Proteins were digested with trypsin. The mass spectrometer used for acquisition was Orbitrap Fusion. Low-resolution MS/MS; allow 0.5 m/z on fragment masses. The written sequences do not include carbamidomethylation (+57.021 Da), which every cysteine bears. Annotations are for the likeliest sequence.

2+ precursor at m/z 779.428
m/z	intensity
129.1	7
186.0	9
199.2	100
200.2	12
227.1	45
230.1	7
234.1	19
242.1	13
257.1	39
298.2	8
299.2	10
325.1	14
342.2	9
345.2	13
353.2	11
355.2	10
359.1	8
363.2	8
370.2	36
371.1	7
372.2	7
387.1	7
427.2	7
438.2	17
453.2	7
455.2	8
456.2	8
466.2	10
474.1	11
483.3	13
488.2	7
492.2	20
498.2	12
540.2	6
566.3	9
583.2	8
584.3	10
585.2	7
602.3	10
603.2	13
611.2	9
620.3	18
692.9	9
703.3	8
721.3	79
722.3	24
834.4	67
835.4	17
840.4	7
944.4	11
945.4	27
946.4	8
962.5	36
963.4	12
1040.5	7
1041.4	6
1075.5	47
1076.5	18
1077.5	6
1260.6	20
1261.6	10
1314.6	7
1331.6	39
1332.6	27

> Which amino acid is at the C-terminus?
It is lysine (K).

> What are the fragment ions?
129.1 is y1-H2O, 199.2 is a2, 227.1 is b2, 234.1 is y2, 298.2 is b3, 345.2 is y3-H2O, 355.2 is b4, 363.2 is y3, 455.2 is a5, 466.2 is b5-NH3, 474.1 is y4-H2O, 483.3 is b5, 492.2 is y4, 602.3 is y5-H2O or y10++, 603.2 is y5-NH3, 620.3 is y5, 703.3 is y6-H2O, 721.3 is y6, 722.3 is y6 isotope, 834.4 is y7, 835.4 is y7 isotope, 944.4 is y8-H2O, 945.4 is y8-NH3, 946.4 is y8-NH3 isotope, 962.5 is y8, 963.4 is y8 isotope, 1075.5 is y9, 1076.5 is y9 isotope, 1260.6 is y11, 1261.6 is y11 isotope, 1314.6 is y12-NH3, 1331.6 is y12, 1332.6 is y12 isotope

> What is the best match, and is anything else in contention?
  LIAGQLQITQEESK (prob. 0.99)

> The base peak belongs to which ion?
m/z 199.2 represents a2, namely the first 2 residues (LI), charge 1+, minus CO.

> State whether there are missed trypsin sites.
Missed cleavages: none.

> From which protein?
Glycine--tRNA ligase beta subunit (glyS, Q10WA6), residues 380 to 393.

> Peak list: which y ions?
y2, y3, y4, y5, y6, y7, y8, y9, y11 and y12.